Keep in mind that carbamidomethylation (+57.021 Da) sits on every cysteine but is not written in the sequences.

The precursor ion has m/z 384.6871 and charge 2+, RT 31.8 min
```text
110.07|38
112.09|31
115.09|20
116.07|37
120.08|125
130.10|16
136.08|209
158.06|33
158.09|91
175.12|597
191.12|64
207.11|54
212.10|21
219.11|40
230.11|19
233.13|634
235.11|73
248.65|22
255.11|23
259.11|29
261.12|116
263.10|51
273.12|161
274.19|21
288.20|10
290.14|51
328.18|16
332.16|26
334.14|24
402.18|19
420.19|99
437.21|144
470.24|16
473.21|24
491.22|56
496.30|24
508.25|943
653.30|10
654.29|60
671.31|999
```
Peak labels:
m/z 175.12: y1
m/z 290.14: y2
m/z 437.21: y3
m/z 508.25: y4
m/z 671.31: y5
m/z 261.12: b2
m/z 332.16: b3
m/z 158.09: y1-NH3
m/z 273.12: y2-NH3
m/z 420.19: y3-NH3
m/z 491.22: y4-NH3
m/z 653.30: y5-H2O
m/z 654.29: y5-NH3
m/z 233.13: a2
m/z 191.12: int AF-CO
m/z 207.11: int YA-CO
m/z 219.11: int AF
m/z 235.11: int YA
m/z 263.10: int FD
m/z 334.14: int AFD
m/z 112.09: imm(R-NH3)
m/z 120.08: imm(F)
m/z 136.08: imm(Y)
Ranked matches:
- PYAFDR, confident, 99%
Modified residues: none
Calculated monoisotopic mass: 767.3602 Da
Explained intensity: 92%
Cleavages seen: 5 of 5
Protein match: Kinesin-1 heavy chain (KIF5B, P33176)
Location: 45-50
Measured neutral mass: 767.360 Da
Residues the ladder does not order: none

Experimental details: The sample was prepared from Homo sapiens. The sample was digested using trypsin. Fragmentation type: HCD.